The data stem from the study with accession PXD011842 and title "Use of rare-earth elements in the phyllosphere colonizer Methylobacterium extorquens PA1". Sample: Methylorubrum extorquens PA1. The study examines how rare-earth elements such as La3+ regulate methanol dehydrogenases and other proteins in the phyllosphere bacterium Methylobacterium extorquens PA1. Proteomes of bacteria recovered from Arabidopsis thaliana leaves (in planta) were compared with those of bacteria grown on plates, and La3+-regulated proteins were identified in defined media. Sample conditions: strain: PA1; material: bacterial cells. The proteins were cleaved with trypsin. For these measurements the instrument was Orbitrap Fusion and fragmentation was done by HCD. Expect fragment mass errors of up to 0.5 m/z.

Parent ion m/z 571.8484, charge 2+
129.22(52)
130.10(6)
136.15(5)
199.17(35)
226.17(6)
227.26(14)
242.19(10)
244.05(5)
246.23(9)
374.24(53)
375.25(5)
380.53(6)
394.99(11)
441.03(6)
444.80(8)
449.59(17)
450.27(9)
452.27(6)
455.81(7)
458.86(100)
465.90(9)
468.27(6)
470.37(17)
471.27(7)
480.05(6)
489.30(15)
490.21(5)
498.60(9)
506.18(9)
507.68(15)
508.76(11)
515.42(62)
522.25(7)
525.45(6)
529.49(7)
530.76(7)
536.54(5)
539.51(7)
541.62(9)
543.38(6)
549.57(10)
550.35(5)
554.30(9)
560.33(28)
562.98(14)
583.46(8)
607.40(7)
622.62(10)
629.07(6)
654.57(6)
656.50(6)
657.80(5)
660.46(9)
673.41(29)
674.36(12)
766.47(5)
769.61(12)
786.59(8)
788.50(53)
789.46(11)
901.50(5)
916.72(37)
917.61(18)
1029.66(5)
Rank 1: ILKDLADARK
Conf.: high
Mods: none | Precursor error: +0.3 ppm | Bond coverage: 7 of 9 | Taxon: Methylorubrum extorquens | Measured neutral mass: 1141.682 Da
Fragment matches: 129.22 = y1-H2O, 199.17 = a2, 227.26 = b2, 374.24 = y3, 375.25 = y3 isotope, 394.99 = y7 2+, 452.27 = b4-H2O, 458.86 = y8 2+, 470.37 = b4, 489.30 = y4, 490.21 = y4 isotope, 515.42 = y9 2+, 543.38 = y5-NH3, 560.33 = y5, 562.98 = precursor-H2O 2+, 583.46 = b5, 654.57 = b6, 656.50 = y6-NH3, 673.41 = y6, 674.36 = y6 isotope, 769.61 = b7, 788.50 = y7, 789.46 = y7 isotope, 916.72 = y8, 917.61 = y8 isotope, 1029.66 = y9